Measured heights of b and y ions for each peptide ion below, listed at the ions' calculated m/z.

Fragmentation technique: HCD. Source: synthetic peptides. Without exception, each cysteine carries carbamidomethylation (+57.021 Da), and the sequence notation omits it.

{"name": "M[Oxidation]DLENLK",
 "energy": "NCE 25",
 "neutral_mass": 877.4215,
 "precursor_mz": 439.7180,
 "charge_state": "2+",
 "ions": [[147.113,0.35,"y1"],[260.197,0.15,"y2"],[263.070,0.44,"b2"],[308.687,0.05,"y5^2"],[374.240,0.29,"y3"],[376.154,0.26,"b3"],[503.282,1.00,"y4"],[505.196,0.06,"b4"],[616.366,0.74,"y5"],[619.239,0.05,"b5"],[731.393,0.53,"y6"],[732.323,0.05,"b6"]]}

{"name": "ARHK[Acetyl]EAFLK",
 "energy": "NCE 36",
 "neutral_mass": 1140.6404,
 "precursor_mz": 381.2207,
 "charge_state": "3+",
 "ions": [[147.113,0.33,"y1"],[183.106,0.02,"b3^2"],[228.146,0.29,"b2"],[260.197,0.13,"y2"],[268.159,0.34,"b4^2"],[332.680,1.00,"b5^2"],[365.204,0.32,"b3"],[368.198,0.53,"b6^2"],[407.265,0.04,"y3"],[441.733,0.01,"b7^2"],[478.302,0.04,"y4"],[535.310,0.13,"b4"],[607.345,0.02,"y5"],[664.353,0.33,"b5"],[735.390,0.34,"b6"],[882.458,0.06,"b7"]]}

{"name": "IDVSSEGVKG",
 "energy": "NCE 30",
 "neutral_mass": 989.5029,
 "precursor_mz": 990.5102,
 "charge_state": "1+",
 "ions": [[204.134,0.70,"y2"],[229.118,0.22,"b2"],[303.203,0.16,"y3"],[328.187,0.27,"b3"],[360.224,1.00,"y4"],[489.267,0.58,"y5"],[576.299,0.30,"y6"],[663.331,0.61,"y7"],[688.315,0.69,"b7"],[762.399,0.91,"y8"],[787.383,0.33,"b8"]]}

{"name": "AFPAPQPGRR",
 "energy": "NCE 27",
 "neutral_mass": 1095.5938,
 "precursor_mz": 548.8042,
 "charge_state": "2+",
 "ions": [[175.119,0.09,"y1"],[219.113,0.05,"b2"],[316.166,0.08,"b3"],[355.706,0.16,"y6^2"],[387.203,0.03,"b4"],[439.751,1.00,"y8^2"],[485.294,0.05,"y4"],[513.286,0.05,"y9^2"],[612.314,0.01,"b6"],[710.406,0.15,"y6"],[781.443,0.03,"y7"],[878.495,0.10,"y8"],[922.489,0.07,"b9"]]}

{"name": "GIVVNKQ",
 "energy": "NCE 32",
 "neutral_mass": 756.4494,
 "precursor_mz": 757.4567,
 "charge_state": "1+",
 "ions": [[147.076,0.14,"y1"],[171.113,0.22,"b2"],[270.181,1.00,"b3"],[275.171,0.48,"y2"],[369.250,0.16,"b4"],[389.214,0.38,"y3"],[488.283,0.23,"y4"],[587.351,0.10,"y5"]]}

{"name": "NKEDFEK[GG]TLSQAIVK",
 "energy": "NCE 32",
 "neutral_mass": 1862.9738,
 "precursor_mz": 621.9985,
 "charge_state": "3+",
 "ions": [[147.113,0.24,"y1"],[243.145,0.14,"b2"],[246.181,0.24,"y2"],[359.265,0.08,"y3"],[372.188,0.15,"b3"],[379.742,0.01,"y7^2"],[430.302,0.13,"y4"],[487.215,0.16,"b4"],[503.235,0.04,"b7^2"],[551.335,0.09,"y9^2"],[553.759,0.03,"b8^2"],[558.361,0.12,"y5"],[610.301,0.03,"b9^2"],[615.856,0.02,"y10^2"],[634.283,0.17,"b5"],[645.393,1.00,"y6"],[689.390,0.03,"y11^2"],[717.847,0.02,"b11^2"],[753.365,0.07,"b12^2"],[758.477,0.63,"y7"],[763.326,0.29,"b6"],[811.425,0.03,"y13^2"],[859.525,0.71,"y8"],[875.473,0.04,"y14^2"],[1005.464,0.06,"b7"],[1101.663,0.07,"y9"],[1106.511,0.02,"b8"]]}